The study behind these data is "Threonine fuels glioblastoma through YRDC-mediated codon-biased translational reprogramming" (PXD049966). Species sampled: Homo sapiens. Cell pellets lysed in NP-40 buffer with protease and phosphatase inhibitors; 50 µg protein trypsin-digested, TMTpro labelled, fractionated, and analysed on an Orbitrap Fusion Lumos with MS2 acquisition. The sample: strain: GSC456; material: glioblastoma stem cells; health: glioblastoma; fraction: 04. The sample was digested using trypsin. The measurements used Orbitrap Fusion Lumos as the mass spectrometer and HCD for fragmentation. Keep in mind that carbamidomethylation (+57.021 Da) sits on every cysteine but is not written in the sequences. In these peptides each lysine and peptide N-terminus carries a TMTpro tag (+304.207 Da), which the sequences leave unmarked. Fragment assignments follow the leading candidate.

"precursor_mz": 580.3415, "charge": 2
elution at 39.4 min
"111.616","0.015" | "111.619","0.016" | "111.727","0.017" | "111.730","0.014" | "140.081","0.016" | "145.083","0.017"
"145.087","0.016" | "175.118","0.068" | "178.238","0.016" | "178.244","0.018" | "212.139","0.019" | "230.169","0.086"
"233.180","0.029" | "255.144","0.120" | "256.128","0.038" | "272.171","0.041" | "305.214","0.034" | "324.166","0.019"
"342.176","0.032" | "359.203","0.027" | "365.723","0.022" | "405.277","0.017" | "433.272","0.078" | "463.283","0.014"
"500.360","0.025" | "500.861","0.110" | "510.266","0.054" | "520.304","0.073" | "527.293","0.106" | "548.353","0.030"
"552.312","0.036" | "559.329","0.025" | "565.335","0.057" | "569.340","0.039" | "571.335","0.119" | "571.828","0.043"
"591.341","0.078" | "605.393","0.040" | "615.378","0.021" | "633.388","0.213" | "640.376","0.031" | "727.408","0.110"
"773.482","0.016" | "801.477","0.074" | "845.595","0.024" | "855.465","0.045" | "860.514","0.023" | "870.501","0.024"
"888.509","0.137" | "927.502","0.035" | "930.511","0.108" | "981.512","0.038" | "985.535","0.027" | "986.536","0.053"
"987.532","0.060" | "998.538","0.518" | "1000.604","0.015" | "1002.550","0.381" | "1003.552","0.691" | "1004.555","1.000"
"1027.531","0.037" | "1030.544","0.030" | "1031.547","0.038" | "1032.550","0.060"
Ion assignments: 175.118 is y(1), 255.144 is y(2)-NH3, 256.128 is internal PAS, 272.171 is y(2), 305.214 is intact tag, 342.176 is y(3)-NH3, 359.203 is y(3), 405.277 is a(1), 433.272 is b(1), 510.266 is y(5)-NH3, 520.304 is b(2), 527.293 is y(5), 571.335 is precursor-H2O(2+), 571.828 is precursor-NH3(2+), 605.393 is a(3), 615.378 is b(3)-H2O, 633.388 is b(3), 640.376 is y(6), 727.408 is y(7), 773.482 is a(5), 801.477 is b(5), 860.514 is a(6), 870.501 is b(6)-H2O, 888.509 is b(6)
Peptide call: QSLPASPR
Confidence in the match: firm
Modified residues: only the fixed ones
Calculated mass: 1158.6682 Da
Precursor error: +0.2 ppm
Share of listed intensity explained: 28%
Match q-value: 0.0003
Observed mass: 1158.668 Da
Order not shown by the fragments: P4-A5